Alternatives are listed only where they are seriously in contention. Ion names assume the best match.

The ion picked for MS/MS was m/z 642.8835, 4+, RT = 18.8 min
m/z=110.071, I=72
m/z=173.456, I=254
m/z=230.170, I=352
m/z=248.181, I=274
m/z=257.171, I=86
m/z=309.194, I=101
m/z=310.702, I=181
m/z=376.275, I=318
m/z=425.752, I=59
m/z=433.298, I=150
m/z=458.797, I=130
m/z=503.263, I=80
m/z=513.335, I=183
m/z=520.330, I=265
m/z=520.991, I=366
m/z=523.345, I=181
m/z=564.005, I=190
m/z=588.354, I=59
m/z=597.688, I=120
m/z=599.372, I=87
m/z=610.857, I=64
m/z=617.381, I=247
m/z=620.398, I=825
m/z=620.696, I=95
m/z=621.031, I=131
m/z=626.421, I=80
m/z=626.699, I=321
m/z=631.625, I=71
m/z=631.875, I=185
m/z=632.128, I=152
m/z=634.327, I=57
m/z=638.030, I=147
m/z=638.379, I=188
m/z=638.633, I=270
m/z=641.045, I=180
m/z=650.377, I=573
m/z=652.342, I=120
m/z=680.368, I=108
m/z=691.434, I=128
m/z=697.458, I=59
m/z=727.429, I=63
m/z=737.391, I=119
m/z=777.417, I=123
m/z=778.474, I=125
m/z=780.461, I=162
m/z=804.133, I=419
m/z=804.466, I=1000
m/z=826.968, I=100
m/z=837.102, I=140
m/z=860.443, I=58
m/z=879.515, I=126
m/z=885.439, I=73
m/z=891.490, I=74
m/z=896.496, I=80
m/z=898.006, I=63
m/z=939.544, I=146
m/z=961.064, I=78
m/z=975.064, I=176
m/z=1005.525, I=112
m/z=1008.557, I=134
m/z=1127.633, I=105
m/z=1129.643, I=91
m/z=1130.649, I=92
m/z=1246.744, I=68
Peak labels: 376.275 y1, 523.345 y2, 620.398 y3, 310.702 y3²⁺, 691.434 y4, 778.474 y5, 879.515 y6, 1008.557 y7, 826.968 y11²⁺, 891.490 y12²⁺, 458.797 b4²⁺, 520.991 b8³⁺, 564.005 b9³⁺, 597.688 b10³⁺, 939.544 b11²⁺, 626.699 b11³⁺, 975.064 b12²⁺, 650.377 b12³⁺, 638.379 parent-H2O⁴⁺, 230.170 intact tag, 638.633 parent-H2O⁴⁺+i
Putative peptide: [TMT6plex]-TK[TMT6plex]VEATK[TMT6plex]N[Deamidated]ETSAPFK[TMT6plex] (95%)
Mods: a TMT 6/10/11-plex tag on the N-terminus, a TMT 6/10/11-plex tag on K2, a TMT 6/10/11-plex tag on K7, deamidation on N8 and a TMT 6/10/11-plex tag on K15 | Theoretical neutral mass: 2567.4982 Da | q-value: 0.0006 | Protein match: Bifunctional glutamate/proline--tRNA ligase (EPRS1, P07814) | Residues: 719-733 | Measured neutral mass: 2567.505 Da | Order not shown by the fragments: T1-V3, A5-N8

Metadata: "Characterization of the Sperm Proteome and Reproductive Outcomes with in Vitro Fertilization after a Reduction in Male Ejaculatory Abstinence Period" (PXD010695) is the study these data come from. The sample material stems from Homo sapiens. Recorded for this sample: material: sperm from semen; clinical group: normal. Peptides were generated by digestion with trypsin. Instrument: Orbitrap Fusion (fragmentation by HCD).